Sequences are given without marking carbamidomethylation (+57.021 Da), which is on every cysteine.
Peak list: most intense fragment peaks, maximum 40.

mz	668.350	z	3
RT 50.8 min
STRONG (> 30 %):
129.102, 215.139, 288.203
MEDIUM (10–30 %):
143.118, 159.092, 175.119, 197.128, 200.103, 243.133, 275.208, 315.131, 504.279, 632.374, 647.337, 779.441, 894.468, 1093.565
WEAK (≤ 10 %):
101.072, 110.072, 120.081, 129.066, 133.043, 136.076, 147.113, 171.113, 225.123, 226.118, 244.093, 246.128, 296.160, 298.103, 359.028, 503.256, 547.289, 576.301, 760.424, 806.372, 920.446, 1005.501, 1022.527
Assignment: (-17.03)-QRLMREIAQDFKTDLR (prob. 90%)
Calculated mass: 2002.0418 Da; From protein: Histone H3.1t (H3-4, Q16695); Location: 69-84; Neutral mass: 2002.028 Da
Peak identities:
* 101.072 = imm. Q
* 120.081 = imm. F
* 175.119 = y1
* 200.103 = internal AQ
* 215.139 = internal EI-CO
* 225.123 = internal EI-H2O
* 243.133 = internal EI
* 244.093 = internal QD
* 288.203 = y2
* 315.131 = internal AQD
* 503.256 = y8-NH3^2
* 504.279 = y4
* 547.289 = y9^2
* 632.374 = y5
* 779.441 = y6
* 894.468 = y7
* 1005.501 = y8-NH3
* 1022.527 = y8
* 1093.565 = y9

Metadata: Derived from Homo sapiens. Conditions of this sample: material: primary fibroblasts; treatment: interleukin 1-beta; extract: cytoplasmic fraction; method: Q Exactive, data-dependent, label-free. Dissociation method: HCD.